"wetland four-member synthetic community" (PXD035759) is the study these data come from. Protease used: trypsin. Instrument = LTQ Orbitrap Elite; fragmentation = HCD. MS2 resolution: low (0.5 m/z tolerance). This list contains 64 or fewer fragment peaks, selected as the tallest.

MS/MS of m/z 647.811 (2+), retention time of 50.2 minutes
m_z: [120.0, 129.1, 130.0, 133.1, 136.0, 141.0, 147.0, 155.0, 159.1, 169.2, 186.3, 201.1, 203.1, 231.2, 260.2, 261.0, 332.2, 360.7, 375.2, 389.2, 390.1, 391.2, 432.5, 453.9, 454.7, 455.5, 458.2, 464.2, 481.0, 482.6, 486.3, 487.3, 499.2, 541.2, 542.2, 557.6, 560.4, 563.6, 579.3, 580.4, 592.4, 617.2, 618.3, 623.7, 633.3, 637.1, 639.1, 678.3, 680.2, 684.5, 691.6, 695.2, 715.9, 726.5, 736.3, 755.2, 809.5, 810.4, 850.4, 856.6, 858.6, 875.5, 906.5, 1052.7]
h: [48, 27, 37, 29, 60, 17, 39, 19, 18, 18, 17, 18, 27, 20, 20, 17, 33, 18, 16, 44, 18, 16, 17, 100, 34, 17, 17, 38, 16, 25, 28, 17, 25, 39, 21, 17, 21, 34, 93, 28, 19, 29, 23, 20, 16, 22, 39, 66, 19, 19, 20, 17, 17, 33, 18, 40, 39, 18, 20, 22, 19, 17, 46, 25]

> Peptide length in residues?
The peptide has 12 residues.

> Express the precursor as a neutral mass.
1293.607 Da = 2 × (m/z − 1.00728).

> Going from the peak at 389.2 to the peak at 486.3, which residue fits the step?
The peaks are 97.1 apart, matching proline (P) with residue mass 97.1.

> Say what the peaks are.
y8(2+) = 453.9 | y5 = 579.3 | y6 = 678.3 | Y immonium = 136.0 | F immonium = 120.0 | y8 = 906.5 | b4 = 389.2 | y7 = 809.5 | parent-H2O(2+) = 639.1 | y1 = 147.0 | y4 = 464.2 | y10(2+) = 563.6 | b3 = 332.2 | b6 = 617.2 | b5 = 486.3 | y5 iso1 = 580.4 | y1-H2O = 129.1 | y2 = 260.2 | y11(2+) = 592.4 | b2 = 169.2 | y7 iso1 = 810.4 | a5 = 458.2 | a2 = 141.0

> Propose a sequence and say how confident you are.
[Gln->pyro-Glu]-QGYGPMVDGFIK (secure, 99%)

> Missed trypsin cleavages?
There are none.

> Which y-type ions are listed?
y1, y2, y4, y5, y6, y7, y8, y10 and y11.

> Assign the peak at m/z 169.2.
The signal at m/z 169.2 corresponds to b2, namely the first 2 residues (QG), charge 1+.

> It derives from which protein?
Aminotransferase class-III (Ccel_3259, B8I0Z2, Ruminiclostridium cellulolyticum), residues 154 to 165.